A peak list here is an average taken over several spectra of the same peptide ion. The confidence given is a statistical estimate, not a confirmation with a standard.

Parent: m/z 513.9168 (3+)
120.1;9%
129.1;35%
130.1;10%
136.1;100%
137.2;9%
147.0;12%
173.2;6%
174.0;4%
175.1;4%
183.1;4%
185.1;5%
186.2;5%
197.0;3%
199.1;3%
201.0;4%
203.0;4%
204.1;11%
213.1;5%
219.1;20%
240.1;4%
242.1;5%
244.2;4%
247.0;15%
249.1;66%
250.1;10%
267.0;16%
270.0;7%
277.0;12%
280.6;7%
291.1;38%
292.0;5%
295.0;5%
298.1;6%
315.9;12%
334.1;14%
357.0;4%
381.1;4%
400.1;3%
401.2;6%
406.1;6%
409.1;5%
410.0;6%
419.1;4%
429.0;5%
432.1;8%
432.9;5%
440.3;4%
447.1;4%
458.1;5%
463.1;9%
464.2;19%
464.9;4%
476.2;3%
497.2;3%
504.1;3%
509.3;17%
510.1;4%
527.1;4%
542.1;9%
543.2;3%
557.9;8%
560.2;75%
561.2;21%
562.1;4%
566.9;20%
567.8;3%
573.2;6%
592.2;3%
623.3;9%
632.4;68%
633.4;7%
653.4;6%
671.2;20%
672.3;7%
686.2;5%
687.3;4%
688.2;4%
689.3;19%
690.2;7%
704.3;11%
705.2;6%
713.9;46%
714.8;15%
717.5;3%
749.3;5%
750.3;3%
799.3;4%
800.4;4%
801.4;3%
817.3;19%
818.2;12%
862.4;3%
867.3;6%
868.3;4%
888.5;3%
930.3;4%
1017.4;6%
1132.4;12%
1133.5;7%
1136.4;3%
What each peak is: 147.0 y1, 204.1 y2, 291.1 y3, 406.1 y4, 463.1 y5, 560.2 y6, 689.3 y7, 817.3 y8, 409.1 y8^2, 930.3 y9, 1017.4 y10, 509.3 y10^2, 1132.4 y11, 566.9 y11^2, 632.4 y12^2, 713.9 y13^2, 277.0 b2, 129.1 y1-18, 542.1 y6-18, 671.2 y7-18, 623.3 y12-18^2, 592.2 b5-18, 249.1 a2, 136.1 Y immonium, 561.2 y6 13C, 672.3 y7-18 13C, 690.2 y7 13C, 818.2 y8 13C, 1133.5 y11 13C
Match: LYMDSLKEPGDSGK, 0.99
Formula: C66H106N16O24S
Cleavages seen: 13 of 13
Stretches of unproven order: none

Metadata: The sample under study is from Zea mays. Fragmentation by HCD. Low-resolution MS/MS; allow 0.5 m/z on fragment masses.